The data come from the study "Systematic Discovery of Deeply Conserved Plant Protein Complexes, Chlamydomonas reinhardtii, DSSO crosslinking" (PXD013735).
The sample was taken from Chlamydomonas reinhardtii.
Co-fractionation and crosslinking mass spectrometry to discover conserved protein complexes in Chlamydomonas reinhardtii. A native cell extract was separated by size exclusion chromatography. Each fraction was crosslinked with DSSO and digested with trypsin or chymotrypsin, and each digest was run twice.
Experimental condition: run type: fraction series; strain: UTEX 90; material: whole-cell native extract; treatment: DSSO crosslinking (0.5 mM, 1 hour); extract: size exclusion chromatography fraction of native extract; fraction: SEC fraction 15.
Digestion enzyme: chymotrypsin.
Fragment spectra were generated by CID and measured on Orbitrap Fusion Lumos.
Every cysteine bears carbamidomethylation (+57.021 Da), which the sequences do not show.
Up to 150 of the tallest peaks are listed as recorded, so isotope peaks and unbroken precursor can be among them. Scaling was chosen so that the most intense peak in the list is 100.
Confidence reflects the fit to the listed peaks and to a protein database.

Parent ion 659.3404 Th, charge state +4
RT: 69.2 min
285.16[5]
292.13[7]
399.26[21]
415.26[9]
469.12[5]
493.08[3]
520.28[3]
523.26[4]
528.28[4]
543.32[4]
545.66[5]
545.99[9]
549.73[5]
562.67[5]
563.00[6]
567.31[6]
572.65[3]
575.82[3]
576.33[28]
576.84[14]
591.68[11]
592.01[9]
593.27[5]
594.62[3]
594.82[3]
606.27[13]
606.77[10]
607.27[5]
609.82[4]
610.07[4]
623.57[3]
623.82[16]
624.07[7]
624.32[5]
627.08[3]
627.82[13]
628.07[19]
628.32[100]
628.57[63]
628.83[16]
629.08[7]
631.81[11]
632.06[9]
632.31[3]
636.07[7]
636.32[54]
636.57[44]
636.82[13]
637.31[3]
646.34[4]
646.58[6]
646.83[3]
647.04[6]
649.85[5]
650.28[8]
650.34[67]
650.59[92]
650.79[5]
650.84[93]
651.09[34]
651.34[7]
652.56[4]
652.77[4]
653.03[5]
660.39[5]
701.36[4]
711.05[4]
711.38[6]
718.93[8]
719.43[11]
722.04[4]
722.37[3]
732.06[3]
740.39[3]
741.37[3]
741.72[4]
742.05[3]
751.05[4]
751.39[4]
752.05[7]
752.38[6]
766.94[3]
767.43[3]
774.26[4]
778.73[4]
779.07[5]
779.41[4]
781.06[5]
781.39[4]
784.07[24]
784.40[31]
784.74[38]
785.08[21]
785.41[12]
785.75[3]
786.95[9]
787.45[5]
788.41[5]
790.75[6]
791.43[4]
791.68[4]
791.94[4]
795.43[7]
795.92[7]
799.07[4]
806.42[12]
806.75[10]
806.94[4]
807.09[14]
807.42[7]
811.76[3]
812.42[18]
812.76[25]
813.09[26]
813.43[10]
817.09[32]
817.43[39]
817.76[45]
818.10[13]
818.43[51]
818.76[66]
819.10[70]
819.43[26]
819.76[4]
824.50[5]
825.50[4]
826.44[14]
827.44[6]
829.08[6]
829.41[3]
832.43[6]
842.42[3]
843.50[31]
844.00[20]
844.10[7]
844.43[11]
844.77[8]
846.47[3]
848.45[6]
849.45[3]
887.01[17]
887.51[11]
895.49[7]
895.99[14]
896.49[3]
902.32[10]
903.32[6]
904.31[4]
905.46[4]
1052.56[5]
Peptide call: NAVQDRFDVDIKPLPEKIDASTY [fairly confident]
Mods: none; Chemical formula: C117H184N30O39; Monoisotopic mass: 2633.3337 Da; Error: -0.5 ppm; Share of listed intensity explained: 26%; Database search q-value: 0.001
Ion assignments: 795.43 y14++, 741.37 y19+++, 784.07 y20+++, 817.09 y21+++, 285.16 b3+, 523.26 b9++, 637.31 b11++, 701.36 b12++, 806.42 b14++, 732.06 b19+++, 818.43 b22+++, 784.40 y20+++ isotope, 784.74 y20+++ 2nd isotope, 785.08 y20+++ 3rd isotope, 795.92 y14++ isotope, 817.43 y21+++ isotope, 817.76 y21+++ 2nd isotope, 818.10 y21+++ 3rd isotope, 818.76 b22+++ isotope, 819.10 b22+++ 2nd isotope, 819.43 b22+++ 3rd isotope